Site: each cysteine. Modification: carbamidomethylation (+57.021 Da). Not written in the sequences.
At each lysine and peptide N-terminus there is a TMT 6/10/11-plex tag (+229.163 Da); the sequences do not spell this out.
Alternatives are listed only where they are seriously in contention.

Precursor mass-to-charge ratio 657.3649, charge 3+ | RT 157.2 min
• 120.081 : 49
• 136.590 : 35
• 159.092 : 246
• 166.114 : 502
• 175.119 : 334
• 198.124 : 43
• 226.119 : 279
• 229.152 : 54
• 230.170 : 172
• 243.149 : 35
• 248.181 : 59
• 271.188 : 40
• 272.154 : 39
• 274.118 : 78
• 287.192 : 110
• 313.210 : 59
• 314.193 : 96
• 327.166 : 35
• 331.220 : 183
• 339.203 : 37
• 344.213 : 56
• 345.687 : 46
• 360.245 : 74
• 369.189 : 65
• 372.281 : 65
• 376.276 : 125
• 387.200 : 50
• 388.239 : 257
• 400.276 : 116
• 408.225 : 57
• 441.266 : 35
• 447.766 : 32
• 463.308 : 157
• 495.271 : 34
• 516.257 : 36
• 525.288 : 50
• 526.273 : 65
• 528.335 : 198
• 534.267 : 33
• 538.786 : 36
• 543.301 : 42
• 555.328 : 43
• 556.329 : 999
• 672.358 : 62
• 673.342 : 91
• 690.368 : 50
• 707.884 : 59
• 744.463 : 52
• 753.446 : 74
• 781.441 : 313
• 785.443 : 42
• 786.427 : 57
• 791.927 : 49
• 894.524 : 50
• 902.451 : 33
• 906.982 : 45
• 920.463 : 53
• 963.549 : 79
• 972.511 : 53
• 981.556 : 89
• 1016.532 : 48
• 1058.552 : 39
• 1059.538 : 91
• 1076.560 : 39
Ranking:
1. GTPAPQISWIFPDRR	99%
Elemental formula: C88[13C]4H141N24[15N]O23 | Calculated mass: 1969.0737 Da | Precursor error: -0.4 ppm | Intensity explained: 82% | Backbone bonds with an ion: 10 of 14 | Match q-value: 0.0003 | Source protein: Matrix-remodeling-associated protein 5 (MXRA5, Q9NR99) | Residues: 1976-1990 | Organism: Homo sapiens | Residues whose order the peaks leave open: P3-A4, P5-Q6, W9-I10, P12-D13
Peaks accounted for: 120.081 (imm. F), 159.092 (imm. W), 166.114 (y2++), 175.119 (y1), 198.124 (internal PQ-CO), 226.119 (internal PQ), 230.170 (cleaved tag), 272.154 (y4++), 274.118 (internal SW), 287.192 (b1), 313.210 (y2-H2O), 314.193 (y2-NH3), 331.220 (y2), 339.203 (internal PQI), 345.687 (y5++), 360.245 (a2), 369.189 (internal PDR), 387.200 (internal ISW), 388.239 (b2), 495.271 (y7++), 516.257 (internal FPDR), 525.288 (y4-H2O), 526.273 (y4-NH3), 528.335 (a4), 538.786 (y8++), 543.301 (y4), 556.329 (b4), 672.358 (y5-H2O), 673.342 (y5-NH3), 690.368 (y5), 707.884 (y11++), 753.446 (a6), 781.441 (b6), 785.443 (y6-H2O), 786.427 (y6-NH3), 791.927 (y13++), 894.524 (b7), 963.549 (b8-H2O), 972.511 (y7-NH3), 981.556 (b8), 1058.552 (y8-H2O), 1059.538 (y8-NH3), 1076.560 (y8)

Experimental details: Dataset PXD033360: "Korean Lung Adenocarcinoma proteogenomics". Species: Homo sapiens. Recorded for this sample: material: lung tissue; clinical group: never-smoker lung adenocarcinoma without EGFR or ALK alteration; extract: tryptic peptides, high-pH reversed-phase fraction, global proteome; fraction: 14. enzyme=trypsin. Spectra were recorded on Q Exactive using HCD fragmentation.